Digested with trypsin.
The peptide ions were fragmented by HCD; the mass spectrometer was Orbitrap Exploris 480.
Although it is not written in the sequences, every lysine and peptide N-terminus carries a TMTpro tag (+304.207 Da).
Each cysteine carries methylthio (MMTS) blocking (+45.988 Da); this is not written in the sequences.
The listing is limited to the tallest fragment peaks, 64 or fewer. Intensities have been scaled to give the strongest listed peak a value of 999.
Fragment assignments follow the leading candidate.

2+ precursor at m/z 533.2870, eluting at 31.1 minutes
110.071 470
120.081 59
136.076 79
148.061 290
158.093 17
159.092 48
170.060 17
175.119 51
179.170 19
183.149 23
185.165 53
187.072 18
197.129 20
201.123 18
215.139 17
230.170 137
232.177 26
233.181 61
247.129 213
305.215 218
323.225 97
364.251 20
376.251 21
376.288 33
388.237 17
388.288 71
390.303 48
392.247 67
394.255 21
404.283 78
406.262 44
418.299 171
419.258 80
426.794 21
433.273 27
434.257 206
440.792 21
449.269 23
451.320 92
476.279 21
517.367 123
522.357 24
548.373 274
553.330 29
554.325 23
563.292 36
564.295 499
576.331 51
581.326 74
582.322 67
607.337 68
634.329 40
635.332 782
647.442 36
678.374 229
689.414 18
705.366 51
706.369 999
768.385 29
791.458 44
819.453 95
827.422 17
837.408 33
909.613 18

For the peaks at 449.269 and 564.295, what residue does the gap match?
Gap 115.026: aspartate (D), residue mass 115.027.

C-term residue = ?
Glutamate, symbol E.

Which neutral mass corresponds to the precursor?
1064.559 Da, where the mass equals 2 times (m/z − 1.00728).

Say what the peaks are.
706.369: b5
635.332: b4
564.295: b3
148.061: y1
678.374: a5
305.215: whole tag
247.129: y2
819.453: b6
607.337: a4
392.247: b1
791.458: a6
449.269: b2
364.251: a1
187.072: internal DA

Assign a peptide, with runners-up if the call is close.
SGDAAIVE (prob. 99%)

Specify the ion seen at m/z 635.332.
Ion b4 is the peak at m/z 635.332: the first 4 residues (SGDA), charge 1+.

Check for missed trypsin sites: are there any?
It has none.

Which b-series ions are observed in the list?
b1, b2, b3, b4, b5 and b6.

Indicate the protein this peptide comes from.
Elongation factor 1-alpha 2 (EEF1A2, Q05639), residues 396 to 403.